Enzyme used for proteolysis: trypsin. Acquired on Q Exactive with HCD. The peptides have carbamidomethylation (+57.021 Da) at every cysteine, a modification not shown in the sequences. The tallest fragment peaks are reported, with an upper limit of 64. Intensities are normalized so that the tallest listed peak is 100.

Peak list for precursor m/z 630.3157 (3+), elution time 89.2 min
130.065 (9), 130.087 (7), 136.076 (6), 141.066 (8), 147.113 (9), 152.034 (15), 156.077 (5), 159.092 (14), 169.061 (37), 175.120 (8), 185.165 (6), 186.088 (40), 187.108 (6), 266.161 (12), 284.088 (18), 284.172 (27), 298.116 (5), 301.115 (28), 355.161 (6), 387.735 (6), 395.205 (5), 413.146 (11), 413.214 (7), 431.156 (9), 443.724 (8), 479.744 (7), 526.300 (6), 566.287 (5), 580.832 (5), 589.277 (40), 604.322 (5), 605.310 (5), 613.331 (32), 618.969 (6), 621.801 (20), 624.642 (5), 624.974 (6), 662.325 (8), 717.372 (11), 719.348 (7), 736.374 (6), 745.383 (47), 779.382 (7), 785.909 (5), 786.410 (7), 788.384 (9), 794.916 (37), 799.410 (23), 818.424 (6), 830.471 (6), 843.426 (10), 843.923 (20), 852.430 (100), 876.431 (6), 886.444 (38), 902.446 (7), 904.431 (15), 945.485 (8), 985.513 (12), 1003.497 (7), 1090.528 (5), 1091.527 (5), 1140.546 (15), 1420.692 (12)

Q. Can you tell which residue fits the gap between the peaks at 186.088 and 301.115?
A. The peaks are 115.027 apart, matching aspartate (D) with residue mass 115.027.

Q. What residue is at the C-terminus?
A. Residue: lysine (K).

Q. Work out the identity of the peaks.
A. y1 +K at 147.113, y2 +H at 284.172, y3 +E at 413.214, y4 +L at 526.300, y5 +S at 613.331, y6 +W at 799.410, y7 +S at 886.444, y7++ at 443.724, y8 +V at 985.513, y12++ at 745.383, y13++ +V at 794.916, y14++ +D at 852.430, b2 +GQ at 186.088, b3 +D at 301.115, b8 at 904.431, b9 +V at 1003.497, b10 +S at 1090.528, y1-NH3 at 130.087, y2-H2O at 266.161, y3-H2O at 395.205, y12-H2O++ at 736.374, y13-H2O++ at 785.909, y13-NH3++ at 786.410, y14-H2O++ at 843.426, y14-NH3++ at 843.923, b2-NH3 at 169.061, b3-NH3 at 284.088, a8 at 876.431, precursor-NH3+++ at 624.642, int. VS at 187.108, imm Y at 136.076, imm W at 159.092, precursor-NH3+++ isotope at 624.974, b10 isotope at 1091.527

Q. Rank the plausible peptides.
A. GQDVGRYQVSWSLEHK
Posterior probability: 99%
Not ruled out: none

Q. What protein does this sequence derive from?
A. Translocon-associated protein subunit delta (Ssr4, Q62186), residues 79 to 94.